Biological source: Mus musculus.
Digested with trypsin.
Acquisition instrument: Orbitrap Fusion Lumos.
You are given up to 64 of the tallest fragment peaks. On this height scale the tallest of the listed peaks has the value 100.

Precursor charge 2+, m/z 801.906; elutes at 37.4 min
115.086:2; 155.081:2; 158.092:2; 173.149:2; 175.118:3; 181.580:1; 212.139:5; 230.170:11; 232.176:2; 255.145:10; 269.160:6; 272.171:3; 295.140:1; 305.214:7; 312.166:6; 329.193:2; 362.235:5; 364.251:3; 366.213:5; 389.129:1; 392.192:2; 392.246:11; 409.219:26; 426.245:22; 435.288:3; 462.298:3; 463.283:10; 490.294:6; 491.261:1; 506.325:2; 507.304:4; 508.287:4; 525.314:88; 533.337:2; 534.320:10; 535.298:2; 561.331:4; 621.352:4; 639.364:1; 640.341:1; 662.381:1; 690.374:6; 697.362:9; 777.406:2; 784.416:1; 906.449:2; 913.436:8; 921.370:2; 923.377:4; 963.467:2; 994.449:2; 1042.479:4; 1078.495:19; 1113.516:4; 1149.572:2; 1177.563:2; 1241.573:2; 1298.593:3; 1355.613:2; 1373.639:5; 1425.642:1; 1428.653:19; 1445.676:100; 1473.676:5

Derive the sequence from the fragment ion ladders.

The precursor has m/z 801.906 and charge 2+, which gives a neutral mass of 1601.797 Da.

y series from the C-terminal end, starting value H2O + H+ (19.018):
y1 175.118: +156.100 = R
y2 272.171: +97.053 = P
y3 329.193: +57.022 = G
y4 426.245: +97.052 = P
y5 525.314: +99.069 = V
y6 640.341: +115.027 = D
y7 697.362: +57.021 = G
y9 913.436: +216.074 = a gap consistent with D + T, or E + S
y10 1042.479: +129.043 = E
y11 1113.516: +71.037 = A
y12 1241.573: +128.057 = Q
Taking the last y ion from MH+ leaves 361.23 = G with the terminal +304.21

b series, read from the N-terminus, starting from a proton (1.007):
b1 362.235: +361.228 = G with the terminal +304.21
b2 490.294: +128.059 = Q
b3 561.331: +71.037 = A
b4 690.374: +129.043 = E
b5 777.406: +87.032 = S
b6 906.449: +129.043 = E
b7 963.467: +57.018 = G
b8 1078.495: +115.028 = D
b9 1177.563: +99.068 = V

The match is [TMTpro]-GQAESEGDVPGPR (calculated mass 1601.797 Da).

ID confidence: 99%
Explained peaks:
  175.118 y1 +R
  272.171 y2 +P
  329.193 y3 +G
  426.245 y4 +P
  525.314 y5 +V
  640.341 y6 +D
  697.362 y7 +G
  913.436 y9 +SE
  1042.479 y10 +E
  1113.516 y11 +A
  1241.573 y12 +Q
  362.235 b1 +[TMTpro]-G
  490.294 b2 +Q
  561.331 b3 +A
  690.374 b4 +E
  777.406 b5 +S
  906.449 b6 +E
  963.467 b7 +G
  1078.495 b8 +D
  1177.563 b9 +V
  158.092 y1-NH3
  255.145 y2-NH3
  312.166 y3-NH3
  409.219 y4-NH3
  508.287 y5-NH3
  462.298 a2
  533.337 a3
  662.381 a4
  1149.572 a9
  155.081 internal PG
  389.129 internal SEGD
  305.214 whole tag